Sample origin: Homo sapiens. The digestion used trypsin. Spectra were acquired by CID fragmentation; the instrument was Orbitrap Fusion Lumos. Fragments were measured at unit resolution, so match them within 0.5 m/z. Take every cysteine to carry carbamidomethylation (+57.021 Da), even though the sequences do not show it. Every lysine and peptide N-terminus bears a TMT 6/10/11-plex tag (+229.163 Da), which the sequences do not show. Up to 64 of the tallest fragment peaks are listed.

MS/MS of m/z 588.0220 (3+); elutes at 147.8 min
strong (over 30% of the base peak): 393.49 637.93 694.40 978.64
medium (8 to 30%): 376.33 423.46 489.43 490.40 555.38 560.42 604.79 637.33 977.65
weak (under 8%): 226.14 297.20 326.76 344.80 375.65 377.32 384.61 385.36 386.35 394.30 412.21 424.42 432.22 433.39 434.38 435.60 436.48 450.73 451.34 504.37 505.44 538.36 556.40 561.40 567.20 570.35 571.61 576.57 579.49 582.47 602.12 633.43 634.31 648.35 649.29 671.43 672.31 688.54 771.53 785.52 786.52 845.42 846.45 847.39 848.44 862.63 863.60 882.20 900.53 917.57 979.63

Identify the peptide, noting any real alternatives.
#1 DPLPPLDPQAIK: 99%

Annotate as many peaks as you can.
mz,ion
376.33,y1+
377.32,y1+ iso1
393.49,y5++
450.73,y6++
489.43,y2+
490.40,y2+ iso1
555.38,b3+
556.40,b3+ iso1
560.42,y3+
561.40,y3+ iso1
604.79,y9++
637.33,b10++
785.52,y5+
862.63,b6+
977.65,b7+

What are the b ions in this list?
b3, b6, b7 and b10.

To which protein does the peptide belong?
Stalled ribosome sensor GCN1 (GCN1, Q92616), residues 2580 to 2591.